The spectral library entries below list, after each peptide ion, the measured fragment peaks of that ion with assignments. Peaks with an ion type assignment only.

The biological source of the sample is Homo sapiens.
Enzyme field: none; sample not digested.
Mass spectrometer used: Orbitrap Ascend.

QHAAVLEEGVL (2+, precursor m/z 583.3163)
- 110.071 (32) H immonium
- 132.102 (68) y1
- 231.171 (31) y2
- 243.134 (31) int LE
- 259.092 (25) int EE
- 298.105 (33) int EEG-H2O
- 316.115 (39) int EEG
- 337.163 (26) b3
- 355.235 (102) int AAVL
- 375.201 (26) b7++
- 391.173 (56) b4-NH3
- 439.723 (78) b8++
- 459.229 (26) b9-H2O++
- 489.258 (35) b5-H2O
- 490.238 (93) b5-NH3
- 507.269 (154) b5
- 602.343 (33) b6-H2O
- 603.325 (47) b6-NH3
- 620.353 (189) b6
- 731.383 (46) b7-H2O
- 732.372 (68) b7-NH3
- 749.395 (191) b7
- 878.439 (83) b8
- 907.465 (28) a9
- 917.447 (142) b9-H2O
- 918.435 (293) b9-NH3
- 935.459 (999) b9
- 1034.530 (60) b10
Certainty: 0.99